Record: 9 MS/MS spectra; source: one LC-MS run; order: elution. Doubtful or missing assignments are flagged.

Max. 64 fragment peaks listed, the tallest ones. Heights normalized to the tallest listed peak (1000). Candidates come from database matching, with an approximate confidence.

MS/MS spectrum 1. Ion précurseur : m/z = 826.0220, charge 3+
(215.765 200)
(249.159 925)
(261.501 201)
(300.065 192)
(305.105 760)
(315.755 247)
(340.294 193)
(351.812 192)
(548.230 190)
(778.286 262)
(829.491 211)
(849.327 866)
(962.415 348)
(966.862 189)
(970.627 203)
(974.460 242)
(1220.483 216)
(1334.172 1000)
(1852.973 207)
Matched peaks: {"249.159": "a2", "849.327": "y7", "962.415": "y8", "778.286": "y6", "974.460": "b9", "548.230": "y4"}
ID: YIFGGHVAEYM[+15.9949]ETLADDDEER, good
Elemental formula: C107H154N26O40S | Mass error: -3.8 ppm | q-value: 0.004 | Precursor neutral mass: 2475.044 Da

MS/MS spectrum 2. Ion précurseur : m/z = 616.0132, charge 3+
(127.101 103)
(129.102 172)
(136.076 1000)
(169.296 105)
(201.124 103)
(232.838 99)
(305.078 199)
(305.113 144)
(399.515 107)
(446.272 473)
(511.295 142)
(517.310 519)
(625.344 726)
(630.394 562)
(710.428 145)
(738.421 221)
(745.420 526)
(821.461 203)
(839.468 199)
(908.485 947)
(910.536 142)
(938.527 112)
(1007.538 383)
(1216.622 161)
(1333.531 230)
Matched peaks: {"136.076": "imm(Y)", "908.485": "y8", "625.344": "b6", "630.394": "y6", "745.420": "y7", "517.310": "y5", "446.272": "y4", "1007.538": "y9", "738.421": "b7", "821.461": "b8-18", "839.468": "b8", "1216.622": "b11", "710.428": "a7", "511.295": "b5", "938.527": "b9", "201.124": "internal TV"}
ID: SRVPANLTVYDIAGLTR, firm
Elemental formula: C81H136N24O25 | Mass error: +3.7 ppm | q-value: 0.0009 | Precursor neutral mass: 1845.018 Da

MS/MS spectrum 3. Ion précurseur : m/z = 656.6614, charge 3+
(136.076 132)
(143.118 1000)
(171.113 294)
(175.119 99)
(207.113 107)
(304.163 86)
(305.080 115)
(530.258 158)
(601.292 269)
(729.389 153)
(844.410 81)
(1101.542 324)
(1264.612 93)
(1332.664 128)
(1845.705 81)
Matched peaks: {"143.118": "a2", "1101.542": "y10", "171.113": "b2", "601.292": "y5", "530.258": "y4", "729.389": "y6", "136.076": "imm(Y)", "175.119": "y1", "1264.612": "y11", "304.163": "y2", "844.410": "y7"}
ID: GLASFLDYGSIDKAPEER, firm
Elemental formula: C87H134N22O30 | Mass error: -0.6 ppm | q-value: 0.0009 | Precursor neutral mass: 1966.962 Da

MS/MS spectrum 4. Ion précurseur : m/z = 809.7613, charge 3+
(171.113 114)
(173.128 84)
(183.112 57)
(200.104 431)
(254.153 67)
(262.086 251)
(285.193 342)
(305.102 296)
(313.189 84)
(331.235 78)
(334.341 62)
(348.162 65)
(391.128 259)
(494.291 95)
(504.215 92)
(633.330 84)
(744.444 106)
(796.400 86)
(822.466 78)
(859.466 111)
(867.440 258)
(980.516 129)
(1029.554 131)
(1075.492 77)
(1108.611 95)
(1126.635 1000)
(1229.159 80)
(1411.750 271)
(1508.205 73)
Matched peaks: {"1126.635": "y10", "200.104": "b3", "285.193": "a4", "1411.750": "y13", "391.128": "internal M[+15.9949]NE", "262.086": "internal M[+15.9949]N", "1029.554": "y9", "171.113": "internal GI", "859.466": "y7", "744.444": "y6", "494.291": "y4", "1108.611": "y10-18", "504.215": "internal M[+15.9949]NEI", "313.189": "b4", "331.235": "y3", "348.162": "internal TVM[+15.9949]"}
ID: AAGITVM[+15.9949]NEIGLDPGIDHLYAIK, good
Elemental formula: C108H175N27O34S | Mass error: +4.3 ppm | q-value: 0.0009 | Precursor neutral mass: 2426.262 Da

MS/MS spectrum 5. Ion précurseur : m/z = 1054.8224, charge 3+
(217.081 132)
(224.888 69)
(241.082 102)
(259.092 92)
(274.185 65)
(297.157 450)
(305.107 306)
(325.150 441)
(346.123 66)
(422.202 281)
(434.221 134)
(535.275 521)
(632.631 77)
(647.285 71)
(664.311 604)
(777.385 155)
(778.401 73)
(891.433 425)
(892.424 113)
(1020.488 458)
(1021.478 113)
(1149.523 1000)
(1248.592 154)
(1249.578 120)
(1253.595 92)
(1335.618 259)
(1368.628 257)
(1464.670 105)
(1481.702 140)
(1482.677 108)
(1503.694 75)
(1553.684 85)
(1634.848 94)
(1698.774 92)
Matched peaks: {"1149.523": "y9", "664.311": "y5", "535.275": "y4", "1020.488": "y8", "325.150": "b4-17", "891.433": "y7", "422.202": "b5-17", "1335.618": "y11", "777.385": "y6", "1248.592": "y10", "434.221": "y3", "217.081": "internal SE", "1464.670": "y12", "241.082": "internal EE-18", "259.092": "internal EE", "647.285": "y5-17", "346.123": "internal SEE", "274.185": "y2"}
ID: ANGVPLFSSHMIDLSEESVEENIETC[+57.0215]VR, good
Elemental formula: C133H212N36O49S2 | Mass error: -6.1 ppm | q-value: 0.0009 | Precursor neutral mass: 3161.445 Da

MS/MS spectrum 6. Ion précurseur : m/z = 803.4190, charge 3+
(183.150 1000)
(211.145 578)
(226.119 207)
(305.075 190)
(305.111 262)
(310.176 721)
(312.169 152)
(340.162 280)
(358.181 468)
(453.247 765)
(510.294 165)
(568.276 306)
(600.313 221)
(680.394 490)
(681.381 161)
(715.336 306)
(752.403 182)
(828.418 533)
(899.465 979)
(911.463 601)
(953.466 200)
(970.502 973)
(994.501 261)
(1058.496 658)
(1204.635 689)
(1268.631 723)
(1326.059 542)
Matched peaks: {"183.150": "internal PI-28", "899.465": "b8", "970.502": "b9", "453.247": "internal PQNI", "1268.631": "y11", "310.176": "y2", "1204.635": "y11-64", "1058.496": "y9", "911.463": "y8", "211.145": "internal PI", "828.418": "b7", "680.394": "y6", "358.181": "internal PIM[+15.9949]", "715.336": "b6", "340.162": "internal PQN", "994.501": "y9-64", "600.313": "b5", "226.119": "internal PQ", "953.466": "b9-17", "510.294": "y4"}
ID: FPQNIDLAAVAPIM[+15.9949]C[+57.0215]AGLTVYK, firm
Elemental formula: C109H174N26O31S2 | Mass error: +3.0 ppm | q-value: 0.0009 | Precursor neutral mass: 2407.235 Da

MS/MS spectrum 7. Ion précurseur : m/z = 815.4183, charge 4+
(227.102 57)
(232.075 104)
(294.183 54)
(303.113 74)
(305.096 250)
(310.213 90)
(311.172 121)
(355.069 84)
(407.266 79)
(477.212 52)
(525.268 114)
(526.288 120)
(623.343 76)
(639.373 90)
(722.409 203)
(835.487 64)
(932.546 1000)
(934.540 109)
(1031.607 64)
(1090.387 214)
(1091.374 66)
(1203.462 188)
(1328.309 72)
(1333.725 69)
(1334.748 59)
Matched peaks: {"932.546": "y8", "1090.387": "b10", "722.409": "y6", "1203.462": "b11", "311.172": "internal NPV", "526.288": "internal PIVSE", "525.268": "internal PEANI", "232.075": "b2", "639.373": "internal PIVSEI", "310.213": "internal VPI", "407.266": "y3", "623.343": "y5", "303.113": "b3", "1333.725": "y12", "1031.607": "y9", "835.487": "y7", "227.102": "internal PE", "294.183": "y2"}
ID: AC[+57.0215]AESC[+57.0215]PEANILVISNPVNSTVPIVSEIFK, good
Elemental formula: C142H232N36O47S2 | Mass error: +4.0 ppm | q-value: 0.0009 | Precursor neutral mass: 3257.644 Da

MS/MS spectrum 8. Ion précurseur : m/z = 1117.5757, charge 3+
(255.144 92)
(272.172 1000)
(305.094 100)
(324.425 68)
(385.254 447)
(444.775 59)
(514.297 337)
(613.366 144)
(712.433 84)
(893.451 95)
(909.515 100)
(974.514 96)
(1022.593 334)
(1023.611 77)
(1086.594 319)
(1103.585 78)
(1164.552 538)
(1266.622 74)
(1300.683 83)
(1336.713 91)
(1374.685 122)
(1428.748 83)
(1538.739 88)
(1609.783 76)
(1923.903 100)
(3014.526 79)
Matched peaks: {"272.172": "y2", "385.254": "y3", "514.297": "y4", "1022.593": "y9-64", "1086.594": "y9", "613.366": "y5", "909.515": "y8-64", "255.144": "y2-17", "712.433": "y6"}
ID: DGVPVSPFHDIPLYANAEQTILNM[+15.9949]VVEIPR, good
Elemental formula: C151H236N38O46S | Mass error: +1.1 ppm | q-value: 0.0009 | Precursor neutral mass: 3349.705 Da

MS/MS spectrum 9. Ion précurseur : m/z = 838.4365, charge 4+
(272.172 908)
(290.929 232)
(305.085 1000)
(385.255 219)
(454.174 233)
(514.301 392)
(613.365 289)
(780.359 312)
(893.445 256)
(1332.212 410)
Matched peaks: {"272.172": "y2", "514.301": "y4", "613.365": "y5", "385.255": "y3"}
ID: DGVPVSPFHDIPLYANAEQTILNM[+15.9949]VVEIPR, tentative
Precursor neutral mass: 3349.717 Da

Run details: organism=Sordaria macrospora. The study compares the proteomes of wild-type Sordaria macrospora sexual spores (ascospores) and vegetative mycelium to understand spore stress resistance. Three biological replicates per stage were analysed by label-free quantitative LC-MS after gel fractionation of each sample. Experimental condition: genotype: wild type; medium: SWG medium. The proteins had been digested by trypsin. Precursors were fragmented using HCD; instrument: Q Exactive HF.